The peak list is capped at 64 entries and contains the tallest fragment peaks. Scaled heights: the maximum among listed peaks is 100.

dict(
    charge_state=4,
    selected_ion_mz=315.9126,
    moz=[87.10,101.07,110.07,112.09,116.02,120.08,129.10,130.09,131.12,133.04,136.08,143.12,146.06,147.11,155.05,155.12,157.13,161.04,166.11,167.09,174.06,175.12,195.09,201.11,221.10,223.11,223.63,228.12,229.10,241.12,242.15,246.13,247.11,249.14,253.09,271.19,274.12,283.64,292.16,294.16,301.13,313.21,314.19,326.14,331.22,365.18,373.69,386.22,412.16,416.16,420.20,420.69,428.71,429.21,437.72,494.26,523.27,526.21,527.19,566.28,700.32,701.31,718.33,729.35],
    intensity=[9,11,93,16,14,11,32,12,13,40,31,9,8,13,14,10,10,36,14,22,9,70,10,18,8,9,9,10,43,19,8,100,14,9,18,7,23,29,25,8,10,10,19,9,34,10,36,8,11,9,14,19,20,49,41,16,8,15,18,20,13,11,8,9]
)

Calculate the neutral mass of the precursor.
The neutral mass is 1259.621 Da, from (m/z − 1.00728) × 4.

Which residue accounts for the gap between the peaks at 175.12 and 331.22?
The difference is 156.10, which corresponds to arginine (R), residue mass 156.10.

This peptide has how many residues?
9 residues long.

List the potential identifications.
IC(+57.02)IQYHDRR [firm]

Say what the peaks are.
175.12 -> y1, 331.22 -> y2, 166.11 -> y2^2, 223.63 -> y3^2, 292.16 -> y4^2, 373.69 -> y5^2, 437.72 -> y6^2, 494.26 -> y7^2, 274.12 -> b2, 313.21 -> y2-18, 314.19 -> y2-17, 566.28 -> y4-17, 283.64 -> y4-17^2, 729.35 -> y5-17, 365.18 -> y5-17^2, 428.71 -> y6-18^2, 246.13 -> a2, 242.15 -> internal IQ, 253.09 -> internal HD, 301.13 -> internal YH, 416.16 -> internal YHD, 101.07 -> immonium Q, 110.07 -> immonium H, 112.09 -> immonium R-17, 133.04 -> immonium C(cam), 136.08 -> immonium Y

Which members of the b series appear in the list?
b2.